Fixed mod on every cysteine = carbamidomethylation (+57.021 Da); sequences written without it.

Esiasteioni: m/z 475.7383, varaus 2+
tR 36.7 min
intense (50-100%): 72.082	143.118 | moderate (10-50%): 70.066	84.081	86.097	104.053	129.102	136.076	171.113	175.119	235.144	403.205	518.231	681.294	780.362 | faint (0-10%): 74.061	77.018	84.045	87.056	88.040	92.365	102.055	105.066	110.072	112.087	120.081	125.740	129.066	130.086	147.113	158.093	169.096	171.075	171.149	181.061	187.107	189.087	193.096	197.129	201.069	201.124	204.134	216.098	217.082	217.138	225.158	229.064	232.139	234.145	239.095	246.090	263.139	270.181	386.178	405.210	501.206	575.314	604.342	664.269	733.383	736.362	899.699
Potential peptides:
- AVVYDNNR | 99%
Mods: none; Calculated mass: 949.4617 Da; Error: +0.3 ppm; Matched intensity: 69%; Bond coverage: 5 of 7
Peak labels:
y1	175.119
y3	403.205
y4	518.231
y5	681.294
y6	780.362
b2	171.113
b3	270.181
y1-NH3	158.093
y3-NH3	386.178
y4-NH3	501.206
y5-NH3	664.269
a2	143.118
internal VY-CO	235.144
internal VY	263.139
Imm-V	72.082
Imm-N	87.056
Imm-D	88.040
Imm-R-NH3	112.087
Imm-Y	136.076

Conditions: Sample from Glycine max. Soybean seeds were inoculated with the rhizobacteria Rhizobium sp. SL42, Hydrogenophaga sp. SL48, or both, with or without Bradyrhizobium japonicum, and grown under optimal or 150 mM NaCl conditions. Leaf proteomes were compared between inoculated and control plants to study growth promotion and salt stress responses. Experimental condition: material: leaf; setting: growth chamber, vermiculite; time: 28 days after planting. The digest was prepared with trypsin. Data acquired on Q Exactive HF.